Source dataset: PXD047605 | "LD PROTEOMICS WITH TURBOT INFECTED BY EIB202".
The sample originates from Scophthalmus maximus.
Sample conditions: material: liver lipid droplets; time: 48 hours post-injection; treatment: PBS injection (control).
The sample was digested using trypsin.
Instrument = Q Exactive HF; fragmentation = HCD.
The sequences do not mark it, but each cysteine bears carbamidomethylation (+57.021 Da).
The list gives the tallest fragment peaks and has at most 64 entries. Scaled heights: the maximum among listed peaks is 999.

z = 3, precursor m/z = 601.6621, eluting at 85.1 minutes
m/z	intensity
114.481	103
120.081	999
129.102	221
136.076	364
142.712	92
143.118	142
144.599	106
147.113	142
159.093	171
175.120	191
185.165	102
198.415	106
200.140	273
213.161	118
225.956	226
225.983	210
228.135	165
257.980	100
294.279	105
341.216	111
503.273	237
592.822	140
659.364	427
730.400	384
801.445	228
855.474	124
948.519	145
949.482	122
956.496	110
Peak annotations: imm(F) = 120.081 | imm(W) = 159.093 | y1 = 175.120 | internal LV-CO = 185.165 | a2 = 200.140 | internal LV = 213.161 | b2 = 228.135 | b3 = 341.216 | y4 = 503.273 | y6 = 659.364 | y7 = 730.400 | y8 = 801.445 | b8 = 855.474 | y9 = 948.519
Best match: NLLVNMGLFAAGVWAAR
Posterior probability: 99%
PTMs: none
Molecular formula: C83H131N23O20S
Calculated monoisotopic mass: 1801.9661 Da
Mass error: -0.9 ppm
Bonds covered: 8 of 16
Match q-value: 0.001
Taxon: Scophthalmus maximus
Precursor neutral mass: 1801.964 Da